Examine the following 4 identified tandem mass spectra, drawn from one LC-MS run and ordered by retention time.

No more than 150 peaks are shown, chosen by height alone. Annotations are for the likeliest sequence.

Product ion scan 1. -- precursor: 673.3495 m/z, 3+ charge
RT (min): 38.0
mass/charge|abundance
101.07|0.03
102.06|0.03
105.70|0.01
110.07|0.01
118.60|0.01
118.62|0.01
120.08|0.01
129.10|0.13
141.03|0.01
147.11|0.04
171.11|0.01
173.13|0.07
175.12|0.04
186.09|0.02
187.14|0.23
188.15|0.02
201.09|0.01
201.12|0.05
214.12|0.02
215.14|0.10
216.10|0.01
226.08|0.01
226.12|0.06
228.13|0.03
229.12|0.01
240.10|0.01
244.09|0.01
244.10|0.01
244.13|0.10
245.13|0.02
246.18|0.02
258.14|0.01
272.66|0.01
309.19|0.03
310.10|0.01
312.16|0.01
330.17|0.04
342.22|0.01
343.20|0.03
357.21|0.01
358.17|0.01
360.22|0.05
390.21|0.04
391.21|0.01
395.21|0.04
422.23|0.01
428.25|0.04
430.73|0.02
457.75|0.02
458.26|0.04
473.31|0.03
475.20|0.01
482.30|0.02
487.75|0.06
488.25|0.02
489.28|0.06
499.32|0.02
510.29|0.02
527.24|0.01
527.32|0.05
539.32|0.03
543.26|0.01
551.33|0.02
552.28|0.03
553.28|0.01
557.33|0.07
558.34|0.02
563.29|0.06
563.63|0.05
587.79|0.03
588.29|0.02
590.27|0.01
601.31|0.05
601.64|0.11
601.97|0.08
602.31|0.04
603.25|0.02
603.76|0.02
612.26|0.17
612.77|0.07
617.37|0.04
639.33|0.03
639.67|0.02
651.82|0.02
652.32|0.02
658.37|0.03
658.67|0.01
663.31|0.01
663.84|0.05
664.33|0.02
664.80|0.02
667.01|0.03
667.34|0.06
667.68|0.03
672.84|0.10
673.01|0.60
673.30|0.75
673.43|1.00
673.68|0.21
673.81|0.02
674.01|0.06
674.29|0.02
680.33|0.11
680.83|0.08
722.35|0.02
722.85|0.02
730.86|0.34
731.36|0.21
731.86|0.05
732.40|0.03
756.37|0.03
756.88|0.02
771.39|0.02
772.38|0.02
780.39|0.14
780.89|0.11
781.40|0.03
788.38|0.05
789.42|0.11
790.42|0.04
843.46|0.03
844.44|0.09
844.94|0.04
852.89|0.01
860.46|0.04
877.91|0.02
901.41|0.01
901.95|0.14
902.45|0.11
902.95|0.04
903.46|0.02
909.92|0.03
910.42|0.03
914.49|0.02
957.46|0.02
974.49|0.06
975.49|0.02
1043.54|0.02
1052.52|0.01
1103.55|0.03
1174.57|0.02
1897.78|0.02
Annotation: immonium Q = 101.07; immonium E = 102.06; internal VT-CO = 173.13; y1 = 175.12; internal GQ = 186.09; a2 = 187.14; a2 iso1 = 188.15; internal AE = 201.09; internal VT = 201.12; b2 = 215.14; internal QS = 216.10; internal EN-H2O = 226.08; internal VQ = 228.13; internal LD = 229.12; internal EN = 244.09; internal DK = 244.13; internal DK iso1 = 245.13; internal VTG = 258.14; y5++ = 309.19; b3-H2O = 312.16; b3 = 330.17; internal DKV = 343.20; internal LDK = 357.21; y3 = 390.21; y3 iso1 = 391.21; y7++ = 395.21; b8++ = 422.23; y8++ = 430.73; b9++ = 457.75; b4 = 458.26; y9++ = 487.75; y9++ iso1 = 488.25; y4 = 489.28; b5-H2O = 539.32; y10++ = 552.28; b5 = 557.33; b5 iso1 = 558.34; y16+++ = 563.29; y16+++ iso1 = 563.63; y11++ = 587.79; y11++ iso1 = 588.29; y17+++ = 601.64; y17+++ iso1 = 601.97; y17+++ iso2 = 602.31; y5 = 617.37; y18+++ = 639.33; y18+++ iso1 = 639.67; y12++ = 651.82; y12++ iso1 = 652.32; b6 = 658.37; precursor-H2O+++ = 667.01; precursor-NH3+++ = 667.34; precursor-NH3+++ iso1 = 667.68; precursor+++ = 673.01; y13++ = 680.33; y13++ iso1 = 680.83; y14-NH3++ = 722.35; y14-NH3++ iso1 = 722.85; y14++ = 730.86; y14++ iso1 = 731.36; y14++ iso2 = 731.86; y6 = 732.40; b15-NH3++ = 756.37; b15-NH3++ iso1 = 756.88; y15-H2O++ = 771.39; y15++ = 780.39; y15++ iso1 = 780.89; y15++ iso2 = 781.40; y7 = 789.42; y7 iso1 = 790.42; b8 = 843.46; y16++ = 844.44; y16++ iso1 = 844.94; y8 = 860.46; y17++ = 901.95; y17++ iso1 = 902.45; y17++ iso2 = 902.95; b9 = 914.49; y9-NH3 = 957.46; y9 = 974.49; y9 iso1 = 975.49; b10 = 1043.54; y10 = 1103.55; y11 = 1174.57
Call: TLDKVTGQAENAGDKVQSR via the M+1 peak
How sure: high
Modified residues: none; Theoretical neutral mass: 2016.0236 Da; Matched intensity: 57%; Cleavages seen: 17 of 18

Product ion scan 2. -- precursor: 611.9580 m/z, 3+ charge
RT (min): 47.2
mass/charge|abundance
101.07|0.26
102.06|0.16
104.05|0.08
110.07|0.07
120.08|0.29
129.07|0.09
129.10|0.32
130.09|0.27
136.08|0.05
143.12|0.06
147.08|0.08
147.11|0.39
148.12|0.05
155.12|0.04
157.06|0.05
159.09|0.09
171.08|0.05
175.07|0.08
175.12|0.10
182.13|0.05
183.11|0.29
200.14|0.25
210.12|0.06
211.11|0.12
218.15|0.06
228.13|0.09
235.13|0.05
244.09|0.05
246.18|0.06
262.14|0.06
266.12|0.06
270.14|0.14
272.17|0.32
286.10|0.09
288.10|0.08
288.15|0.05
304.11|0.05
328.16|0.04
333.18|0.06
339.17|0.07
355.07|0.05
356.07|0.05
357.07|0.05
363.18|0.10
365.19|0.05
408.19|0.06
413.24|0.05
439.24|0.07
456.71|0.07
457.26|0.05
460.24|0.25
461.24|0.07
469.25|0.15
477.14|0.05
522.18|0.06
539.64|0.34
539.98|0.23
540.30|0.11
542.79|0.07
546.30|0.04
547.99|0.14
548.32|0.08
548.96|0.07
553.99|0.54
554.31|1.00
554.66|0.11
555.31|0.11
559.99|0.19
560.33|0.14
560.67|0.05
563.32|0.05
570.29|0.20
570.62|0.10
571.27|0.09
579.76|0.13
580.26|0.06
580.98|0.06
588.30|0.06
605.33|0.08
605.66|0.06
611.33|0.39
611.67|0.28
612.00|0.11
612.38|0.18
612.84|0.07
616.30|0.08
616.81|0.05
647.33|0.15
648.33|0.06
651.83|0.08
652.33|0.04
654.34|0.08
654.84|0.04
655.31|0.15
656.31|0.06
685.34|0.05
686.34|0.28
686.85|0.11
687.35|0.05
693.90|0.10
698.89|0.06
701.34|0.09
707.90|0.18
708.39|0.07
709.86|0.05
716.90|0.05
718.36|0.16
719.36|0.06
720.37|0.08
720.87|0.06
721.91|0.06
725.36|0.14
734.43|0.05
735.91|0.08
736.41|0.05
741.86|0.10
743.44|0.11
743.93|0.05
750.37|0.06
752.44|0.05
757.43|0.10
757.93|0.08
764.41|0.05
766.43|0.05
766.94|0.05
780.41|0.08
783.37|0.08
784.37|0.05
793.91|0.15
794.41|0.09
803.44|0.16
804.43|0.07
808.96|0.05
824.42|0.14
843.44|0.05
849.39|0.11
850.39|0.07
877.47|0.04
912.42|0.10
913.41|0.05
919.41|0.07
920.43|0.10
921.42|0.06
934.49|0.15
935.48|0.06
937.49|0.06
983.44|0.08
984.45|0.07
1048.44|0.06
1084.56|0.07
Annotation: immonium Q = 101.07; immonium E = 102.06; immonium M = 104.05; y1-H2O = 129.10; y1-NH3 = 130.09; y1 = 147.11; y1 iso1 = 148.12; immonium W = 159.09; y2-H2O = 200.14; y2 = 218.15; b4++ = 235.13; b5-NH3++ = 262.14; b6++ = 328.16; y3 = 333.18; b8++ = 456.71; y4 = 461.24; b4 = 469.25; b5 = 540.30; b6 = 655.31; b6 iso1 = 656.31; y6 = 718.36; y6 iso1 = 719.36; y6 iso2 = 720.37; b7 = 783.37; b7 iso1 = 784.37; y7 = 849.39; y7 iso1 = 850.39; b8 = 912.42; y8 = 920.43; b9 = 983.44; b9 iso1 = 984.45
Call: RSPQADQEAMAWQDAK via the M+2 peak
How sure: fairly high
Modified residues: none; Theoretical neutral mass: 1830.8319 Da; Matched intensity: 23%; Cleavages seen: 11 of 15

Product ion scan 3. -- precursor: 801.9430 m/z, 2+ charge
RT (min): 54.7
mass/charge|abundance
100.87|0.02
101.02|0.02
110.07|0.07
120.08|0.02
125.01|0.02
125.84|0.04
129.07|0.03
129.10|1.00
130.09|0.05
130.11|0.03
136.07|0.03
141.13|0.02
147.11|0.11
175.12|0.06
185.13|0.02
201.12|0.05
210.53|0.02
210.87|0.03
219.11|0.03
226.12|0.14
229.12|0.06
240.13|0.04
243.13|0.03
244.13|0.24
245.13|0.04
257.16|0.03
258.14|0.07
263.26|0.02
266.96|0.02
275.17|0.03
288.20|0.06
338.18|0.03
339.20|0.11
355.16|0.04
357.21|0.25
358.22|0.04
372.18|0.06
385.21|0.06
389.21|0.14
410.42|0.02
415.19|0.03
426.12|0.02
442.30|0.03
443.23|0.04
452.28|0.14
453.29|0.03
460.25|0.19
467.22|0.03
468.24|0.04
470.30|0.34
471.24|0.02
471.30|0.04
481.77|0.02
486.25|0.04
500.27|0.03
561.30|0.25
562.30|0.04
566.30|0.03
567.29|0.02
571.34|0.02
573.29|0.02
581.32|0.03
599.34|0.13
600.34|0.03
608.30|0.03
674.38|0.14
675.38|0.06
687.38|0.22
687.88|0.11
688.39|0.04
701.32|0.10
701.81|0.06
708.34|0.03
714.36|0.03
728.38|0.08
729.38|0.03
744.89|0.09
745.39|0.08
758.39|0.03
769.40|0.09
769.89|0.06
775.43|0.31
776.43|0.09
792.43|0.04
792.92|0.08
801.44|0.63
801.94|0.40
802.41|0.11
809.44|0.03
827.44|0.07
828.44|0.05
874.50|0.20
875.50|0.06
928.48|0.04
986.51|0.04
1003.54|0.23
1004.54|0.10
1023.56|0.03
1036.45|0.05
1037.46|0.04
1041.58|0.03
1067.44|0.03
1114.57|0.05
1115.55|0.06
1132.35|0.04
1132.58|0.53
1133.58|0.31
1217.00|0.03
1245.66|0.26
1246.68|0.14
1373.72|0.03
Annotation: y1-H2O = 129.10; y1-NH3 = 130.09; y1-H2O iso1 = 130.11; y1 = 147.11; a2 = 201.12; b2 = 229.12; internal IE = 243.13; internal DK = 244.13; internal DK iso1 = 245.13; y2-H2O = 257.16; y2-NH3 = 258.14; y2 = 275.17; b3-H2O = 339.20; b3 = 357.21; b3 iso1 = 358.22; y3-NH3 = 372.18; y3 = 389.21; internal TANQ = 415.19; a4 = 442.30; b4-H2O = 452.28; b4-H2O iso1 = 453.29; y4 = 460.25; b4 = 470.30; b4 iso1 = 471.30; internal DKIE = 486.25; internal KIEE = 500.27; y5 = 561.30; y5 iso1 = 562.30; a5 = 571.34; b5-H2O = 581.32; b5 = 599.34; b5 iso1 = 600.34; y6 = 674.38; y6 iso1 = 675.38; y12++ = 687.38; y12++ iso1 = 687.88; b6 = 728.38; b6 iso1 = 729.38; y13++ = 744.89; y7-NH3 = 758.39; y7 = 775.43; y7 iso1 = 776.43; precursor-H2O++ = 792.43; precursor-NH3++ = 792.92; precursor++ = 801.44; precursor++ iso1 = 801.94; b7-H2O = 809.44; b7 = 827.44; b7 iso1 = 828.44; y8 = 874.50; y8 iso1 = 875.50; y9-NH3 = 986.51; y9 = 1003.54; y9 iso1 = 1004.54; b9-H2O = 1023.56; b9 = 1041.58; y10-H2O = 1114.57; y10-NH3 = 1115.55; y10 = 1132.58; y10 iso1 = 1133.58; y11 = 1245.66; y11 iso1 = 1246.68
Call: IDKIEEVTLTANQK via the M+1 peak
How sure: high
Modified residues: none; Theoretical neutral mass: 1600.8672 Da; Matched intensity: 80%; Cleavages seen: 13 of 13

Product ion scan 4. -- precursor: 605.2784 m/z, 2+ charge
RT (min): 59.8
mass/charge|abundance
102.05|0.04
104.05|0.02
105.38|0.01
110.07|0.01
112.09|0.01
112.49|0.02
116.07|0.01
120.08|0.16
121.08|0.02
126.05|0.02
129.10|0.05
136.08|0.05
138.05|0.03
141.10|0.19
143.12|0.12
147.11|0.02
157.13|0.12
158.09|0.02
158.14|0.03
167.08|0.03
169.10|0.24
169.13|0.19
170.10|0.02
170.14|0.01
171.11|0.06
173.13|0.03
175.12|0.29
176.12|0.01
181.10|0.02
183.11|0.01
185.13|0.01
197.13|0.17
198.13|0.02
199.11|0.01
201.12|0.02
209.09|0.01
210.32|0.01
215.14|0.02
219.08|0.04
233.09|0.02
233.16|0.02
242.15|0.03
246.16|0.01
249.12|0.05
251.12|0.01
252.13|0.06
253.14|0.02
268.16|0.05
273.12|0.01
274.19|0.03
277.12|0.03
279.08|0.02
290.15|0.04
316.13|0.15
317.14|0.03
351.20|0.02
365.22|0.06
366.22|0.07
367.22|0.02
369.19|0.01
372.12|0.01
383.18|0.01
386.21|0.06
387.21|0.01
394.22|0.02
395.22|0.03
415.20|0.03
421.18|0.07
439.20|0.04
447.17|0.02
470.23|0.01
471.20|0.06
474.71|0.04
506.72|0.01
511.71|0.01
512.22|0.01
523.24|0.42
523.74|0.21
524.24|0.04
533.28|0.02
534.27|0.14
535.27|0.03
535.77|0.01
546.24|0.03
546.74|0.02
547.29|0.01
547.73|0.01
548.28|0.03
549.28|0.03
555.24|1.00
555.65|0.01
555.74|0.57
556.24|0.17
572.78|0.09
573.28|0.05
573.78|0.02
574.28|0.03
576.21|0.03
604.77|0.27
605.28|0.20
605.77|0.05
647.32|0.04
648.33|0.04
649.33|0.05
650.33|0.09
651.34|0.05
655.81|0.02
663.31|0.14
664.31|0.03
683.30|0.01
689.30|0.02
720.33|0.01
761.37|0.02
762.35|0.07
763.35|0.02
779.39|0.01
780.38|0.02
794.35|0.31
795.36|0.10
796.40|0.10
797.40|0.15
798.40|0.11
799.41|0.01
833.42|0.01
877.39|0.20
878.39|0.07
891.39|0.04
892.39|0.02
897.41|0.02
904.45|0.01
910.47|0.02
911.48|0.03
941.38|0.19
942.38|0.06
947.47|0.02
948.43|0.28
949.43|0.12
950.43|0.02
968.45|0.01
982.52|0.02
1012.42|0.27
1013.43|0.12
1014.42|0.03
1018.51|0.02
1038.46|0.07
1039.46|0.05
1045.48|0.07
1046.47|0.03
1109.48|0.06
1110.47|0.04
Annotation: immonium E = 102.05; immonium M = 104.05; immonium R-NH3 = 112.09; internal PA-CO = 141.10; y1-NH3 = 158.09; internal PA = 169.10; a2 = 169.13; internal PA iso1 = 170.10; a2 iso1 = 170.14; y1 = 175.12; y1 iso1 = 176.12; b2 = 197.13; b2 iso1 = 198.13; internal AM(ox) = 219.08; b3 = 268.16; y2-NH3 = 273.12; internal M(ox)M = 279.08; y2 = 290.15; internal PAM(ox) = 316.13; internal PAM(ox) iso1 = 317.14; b4-CH4SO = 351.20; b4 = 415.20; y3 = 421.18; y7-CH4SO++ = 439.20; internal PAM(ox)M = 447.17; y7++ = 471.20; y8-CH4SO++ = 474.71; y8++ = 506.72; y9-CH4SO++ = 523.24; y9-CH4SO++ iso1 = 523.74; y9-CH4SO++ iso2 = 524.24; y4 = 534.27; y4 iso1 = 535.27; b5 = 546.24; y9++ = 555.24; y9++ iso1 = 555.74; y9++ iso2 = 556.24; precursor-CH4SO++ = 572.78; precursor-CH4SO++ iso1 = 573.28; precursor-CH4SO++ iso2 = 573.78; internal PAM(ox)ME = 576.21; precursor++ = 604.77; precursor++ iso1 = 605.28; y5 = 663.31; y5 iso1 = 664.31; internal PAM(ox)MEL = 689.30; y6 = 794.35; y6 iso1 = 795.36; y7-CH4SO = 877.39; y7-CH4SO iso1 = 878.39; y7 = 941.38; y7 iso1 = 942.38; y8-CH4SO = 948.43; y8-CH4SO iso1 = 949.43; y8-CH4SO iso2 = 950.43; y8 = 1012.42; y8 iso1 = 1013.43; y8 iso2 = 1014.42; y9-CH4SO = 1045.48; y9-CH4SO iso1 = 1046.47; y9 = 1109.48
Call: VPAM(ox)MELMDR via the M+1 peak
How sure: high
Modified residues: oxidation on M4; Theoretical neutral mass: 1207.5399 Da; Matched intensity: 71%; Cleavages seen: 9 of 9

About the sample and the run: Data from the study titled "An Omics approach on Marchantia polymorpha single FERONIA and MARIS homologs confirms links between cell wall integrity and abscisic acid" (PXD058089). This sample is of Marchantia polymorpha origin. The sample: run type: fraction series; material: thallus with rhizoids; pooled conditions: Tak-1, Tak-2, Mpfer-1, Mpmri-1; extract: strong cation exchange fractionation; fraction: SCX fraction 7. The protease here was trypsin. Run on Q Exactive Plus, fragmented with HCD.